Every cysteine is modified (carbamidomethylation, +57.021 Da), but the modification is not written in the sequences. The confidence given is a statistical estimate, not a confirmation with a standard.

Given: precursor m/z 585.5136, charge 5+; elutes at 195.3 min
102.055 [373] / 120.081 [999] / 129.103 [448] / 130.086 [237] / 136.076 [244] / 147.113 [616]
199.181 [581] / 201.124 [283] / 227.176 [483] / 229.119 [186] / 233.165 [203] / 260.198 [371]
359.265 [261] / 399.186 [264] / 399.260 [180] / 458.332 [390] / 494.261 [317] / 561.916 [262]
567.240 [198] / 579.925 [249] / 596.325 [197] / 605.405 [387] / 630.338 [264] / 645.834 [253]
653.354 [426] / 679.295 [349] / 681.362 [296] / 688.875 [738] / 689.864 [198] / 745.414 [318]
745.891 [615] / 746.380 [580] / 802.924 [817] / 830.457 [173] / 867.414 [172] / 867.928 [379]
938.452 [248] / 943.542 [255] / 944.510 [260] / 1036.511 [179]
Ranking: {"ILATPPQEDAPSVDIANIRMPSLPSYK": "90%"}
Molecular formula: C130H211N33O41S
Calculated monoisotopic mass: 2922.5161 Da
Precursor error: +5.3 ppm
Share of listed intensity explained: 47%
Measured neutral mass: 2922.532 Da
Residues whose order the peaks leave open: A3-T4, P5-A10, P11-V13, I18-L23, P24-Y26
Peak annotations: 147.113 (y1 +K); 494.261 (y4 +PSY); 596.325 (y10^2); 653.354 (y11^2 +N); 688.875 (y12^2 +A); 745.414 (y13^2 +I); 802.924 (y14^2 +D); 944.510 (y17^2 +PSV); 227.176 (b2 +IL); 399.260 (b4 +AT); 129.103 (y1-18); 130.086 (y1-17); 199.181 (a2); 399.186 (int(PSVD)); 567.240 (int(PPQED)); 102.055 (Imm-E); 136.076 (Imm-Y)

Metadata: The origin of the sample is Homo sapiens. Sample details: material: colorectal tissue, microdissected cells (FFPE); clinical group: cancer. Proteins were subjected to digestion with trypsin. The technique used to fragment the peptides was HCD.